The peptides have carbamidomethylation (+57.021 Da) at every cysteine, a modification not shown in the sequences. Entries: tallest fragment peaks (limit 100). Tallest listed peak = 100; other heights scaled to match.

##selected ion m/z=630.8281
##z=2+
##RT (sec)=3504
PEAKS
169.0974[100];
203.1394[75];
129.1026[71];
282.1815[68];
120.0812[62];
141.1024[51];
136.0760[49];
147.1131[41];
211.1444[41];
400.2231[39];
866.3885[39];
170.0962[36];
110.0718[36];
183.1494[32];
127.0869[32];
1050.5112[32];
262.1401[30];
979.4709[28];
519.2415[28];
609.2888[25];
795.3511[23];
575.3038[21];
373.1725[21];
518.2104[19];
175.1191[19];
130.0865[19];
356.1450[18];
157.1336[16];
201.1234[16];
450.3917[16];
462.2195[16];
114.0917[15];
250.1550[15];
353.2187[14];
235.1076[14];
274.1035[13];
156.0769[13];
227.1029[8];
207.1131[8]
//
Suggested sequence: LPALAADFAEDK - 99%
Modified residues: none | Monoisotopic mass: 1259.6398 Da | Precursor mass error: +1.5 ppm | Share of listed intensity explained: 46% | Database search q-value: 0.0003 | Termini: one end was not made by the enzyme | Residues whose order the peaks leave open: L1-P2, A6-D7, A9-E10
Fragment annotation: y1 = 147.11, y2 = 262.14, y4 = 462.22, y5 = 609.29, y7 = 795.35, y8 = 866.39, y9 = 979.47, y10 = 1050.51, b2 = 211.14, b3 = 282.18, y1-H2O = 129.10, y1-NH3 = 130.09, y3-H2O = 373.17, a2 = 183.15, int PALA = 353.22, F immonium = 120.08

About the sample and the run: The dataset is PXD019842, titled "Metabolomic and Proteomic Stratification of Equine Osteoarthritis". Species: Equus caballus. Sample details: material: synovial fluid; extract: ProteoMiner depleted. Cleaved with trypsin. Instrument of acquisition: Q Exactive.